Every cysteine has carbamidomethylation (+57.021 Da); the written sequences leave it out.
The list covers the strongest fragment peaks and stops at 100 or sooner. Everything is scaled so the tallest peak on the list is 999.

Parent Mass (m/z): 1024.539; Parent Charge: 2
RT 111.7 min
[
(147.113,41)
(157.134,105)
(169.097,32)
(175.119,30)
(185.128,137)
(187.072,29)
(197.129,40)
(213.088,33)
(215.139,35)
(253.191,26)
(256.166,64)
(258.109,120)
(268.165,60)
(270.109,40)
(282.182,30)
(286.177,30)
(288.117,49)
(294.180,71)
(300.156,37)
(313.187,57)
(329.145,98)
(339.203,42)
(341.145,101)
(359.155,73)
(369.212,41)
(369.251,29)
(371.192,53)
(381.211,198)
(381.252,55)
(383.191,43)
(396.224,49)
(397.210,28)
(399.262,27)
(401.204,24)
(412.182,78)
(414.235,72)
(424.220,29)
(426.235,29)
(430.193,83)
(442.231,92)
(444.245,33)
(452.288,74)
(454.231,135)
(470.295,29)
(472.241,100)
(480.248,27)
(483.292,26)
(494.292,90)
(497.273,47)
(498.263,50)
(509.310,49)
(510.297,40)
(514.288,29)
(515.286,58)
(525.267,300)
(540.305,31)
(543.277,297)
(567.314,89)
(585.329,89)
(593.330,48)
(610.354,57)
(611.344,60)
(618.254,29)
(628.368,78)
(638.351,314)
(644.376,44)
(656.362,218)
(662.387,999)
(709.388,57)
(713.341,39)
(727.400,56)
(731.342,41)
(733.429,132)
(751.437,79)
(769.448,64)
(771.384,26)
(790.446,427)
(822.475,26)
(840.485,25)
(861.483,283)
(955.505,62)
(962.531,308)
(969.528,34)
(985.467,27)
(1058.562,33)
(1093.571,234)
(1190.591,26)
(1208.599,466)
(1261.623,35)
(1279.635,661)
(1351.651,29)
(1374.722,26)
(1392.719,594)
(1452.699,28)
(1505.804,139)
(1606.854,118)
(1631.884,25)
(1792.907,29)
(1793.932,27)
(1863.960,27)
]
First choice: AIAGETILADMTAGAPALSFK
P(correct): 0.99
Not ruled out: -
Mods: none; Molecular formula: C91H150N22O29S; Bonds covered: 17 of 20; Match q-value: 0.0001
Peak annotations:
147.113	y1
294.180	y2
381.211	y3
662.387	y6
733.429	y7
790.446	y8
861.483	y9
962.531	y10
1093.571	y11
1208.599	y12
1279.635	y13
1392.719	y14
1505.804	y15
1606.854	y16
1792.907	y18
1863.960	y19
185.128	b2
256.166	b3
313.187	b4
442.231	b5
543.277	b6
656.362	b7
769.448	b8
840.485	b9
955.505	b10
644.376	y6-18
1190.591	y12-18
1261.623	y13-18
424.220	b5-18
525.267	b6-18
638.351	b7-18
751.437	b8-18
822.475	b9-18
157.134	a2
414.235	a5
515.286	a6
628.368	a7
169.097	AP internal
187.072	GE internal
197.129	TI-18 internal
215.139	TI internal
258.109	AGE internal
270.109	GET-18 internal
282.182	PAL internal
288.117	GET internal
300.156	LAD internal
359.155	AGET internal
369.212	PALS internal
371.192	IAGE internal
399.262	TILA internal
401.204	GETI internal

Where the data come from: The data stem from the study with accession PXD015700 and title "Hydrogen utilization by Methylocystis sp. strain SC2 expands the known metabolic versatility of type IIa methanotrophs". Taxonomy: Methylocystis hydrogenophila. Cell pellets lysed by sonication in 2% sodium deoxycholate with TCEP at 95 °C, alkylated with iodoacetamide, digested with LysC and trypsin, SDC removed with TFA, C18 desalted; label-free LC-MS/MS on Q Exactive. Digested with trypsin. Acquired on Q Exactive.